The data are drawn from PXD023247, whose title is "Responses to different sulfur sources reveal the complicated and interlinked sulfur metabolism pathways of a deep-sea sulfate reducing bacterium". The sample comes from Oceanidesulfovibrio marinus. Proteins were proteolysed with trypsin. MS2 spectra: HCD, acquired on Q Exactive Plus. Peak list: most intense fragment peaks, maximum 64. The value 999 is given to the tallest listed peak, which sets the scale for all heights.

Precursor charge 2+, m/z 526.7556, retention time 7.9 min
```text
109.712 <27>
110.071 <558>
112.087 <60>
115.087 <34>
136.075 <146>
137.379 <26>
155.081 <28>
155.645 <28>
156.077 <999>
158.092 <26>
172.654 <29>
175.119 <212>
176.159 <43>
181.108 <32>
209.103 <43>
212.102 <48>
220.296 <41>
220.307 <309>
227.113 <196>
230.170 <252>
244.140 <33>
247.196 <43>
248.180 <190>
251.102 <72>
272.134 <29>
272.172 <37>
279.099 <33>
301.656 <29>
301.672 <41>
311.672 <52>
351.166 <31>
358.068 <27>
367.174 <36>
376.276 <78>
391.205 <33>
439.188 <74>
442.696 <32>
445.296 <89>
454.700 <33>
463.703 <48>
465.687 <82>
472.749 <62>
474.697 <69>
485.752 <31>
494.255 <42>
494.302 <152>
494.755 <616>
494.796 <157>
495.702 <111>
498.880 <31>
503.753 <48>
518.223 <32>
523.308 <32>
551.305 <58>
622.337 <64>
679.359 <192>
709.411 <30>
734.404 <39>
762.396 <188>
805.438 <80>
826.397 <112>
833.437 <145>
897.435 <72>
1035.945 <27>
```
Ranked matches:
* (tmt)-GTYAGM(ox)AH - 99%
Elemental formula: C42[13C]4H70N11[15N]O14S; Monoisotopic mass: 1051.4960 Da; Error: +0.6 ppm; Backbone bonds with an ion: 5 of 7; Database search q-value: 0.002; Protein match: Glycogen debranching enzyme GlgX (glgX, A0A6P1ZEC9); Taxon: Oceanidesulfovibrio marinus
Peak labels: 110.071 Imm-H; 136.075 Imm-Y; 156.077 y1; 209.103 y2-H2O; 227.113 y2; 230.170 tag ion; 367.174 y4-CH4SO; 494.755 precursor-CH4SO(2+); 523.308 a3; 551.305 b3; 622.337 b4; 679.359 b5; 762.396 b6-CH4SO; 826.397 b6; 833.437 b7-CH4SO; 897.435 b7